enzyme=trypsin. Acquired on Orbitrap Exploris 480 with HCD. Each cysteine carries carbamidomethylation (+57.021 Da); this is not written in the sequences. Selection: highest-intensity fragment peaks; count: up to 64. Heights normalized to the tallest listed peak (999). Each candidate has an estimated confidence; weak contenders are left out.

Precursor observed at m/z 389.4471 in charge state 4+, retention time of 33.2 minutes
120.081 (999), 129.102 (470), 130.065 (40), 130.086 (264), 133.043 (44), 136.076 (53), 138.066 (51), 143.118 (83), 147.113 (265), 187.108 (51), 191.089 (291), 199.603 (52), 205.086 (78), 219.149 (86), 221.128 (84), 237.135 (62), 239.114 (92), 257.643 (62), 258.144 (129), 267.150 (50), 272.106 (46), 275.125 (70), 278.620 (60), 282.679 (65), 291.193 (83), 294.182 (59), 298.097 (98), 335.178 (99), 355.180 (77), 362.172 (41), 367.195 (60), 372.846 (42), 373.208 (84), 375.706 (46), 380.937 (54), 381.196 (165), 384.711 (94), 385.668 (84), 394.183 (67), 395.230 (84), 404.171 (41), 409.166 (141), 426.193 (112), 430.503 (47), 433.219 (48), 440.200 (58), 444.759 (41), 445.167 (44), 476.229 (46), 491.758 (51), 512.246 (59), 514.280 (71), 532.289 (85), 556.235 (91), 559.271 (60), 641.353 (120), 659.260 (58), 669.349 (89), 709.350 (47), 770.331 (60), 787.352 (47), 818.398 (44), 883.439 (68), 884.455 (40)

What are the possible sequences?
KCHFVDVHHTFK (firm, 99%)

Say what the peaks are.
120.081,immonium F
129.102,y1-H2O
130.086,y1-NH3
133.043,immonium C(cam)
147.113,y1
205.086,b3-NH3²⁺
237.135,int(VH)
239.114,int(HT)
257.643,y4-H2O²⁺
272.106,b2-NH3
275.125,int(HH)
278.620,b4-NH3²⁺
294.182,y2
298.097,int(CH)
335.178,y5²⁺
362.172,int(FVD)
375.706,y6-H2O²⁺
384.711,y6²⁺
385.668,b6-NH3²⁺
394.183,b6²⁺
395.230,y3
409.166,b3-NH3
426.193,b3
433.219,y7-H2O²⁺
445.167,int(CHF)
476.229,y11³⁺
491.758,y8²⁺
512.246,b8²⁺
514.280,y4-H2O
532.289,y4
556.235,b4-NH3
669.349,y5
770.331,b6-NH3
787.352,b6
883.439,y7

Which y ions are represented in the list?
y1, y2, y3, y4, y5, y6, y7, y8 and y11.

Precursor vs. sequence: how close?
The m/z calculates to 389.4463, so the error is +2.0 ppm.

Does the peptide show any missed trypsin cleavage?
1, C-terminal to K1.

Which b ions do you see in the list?
b3, b6 and b8.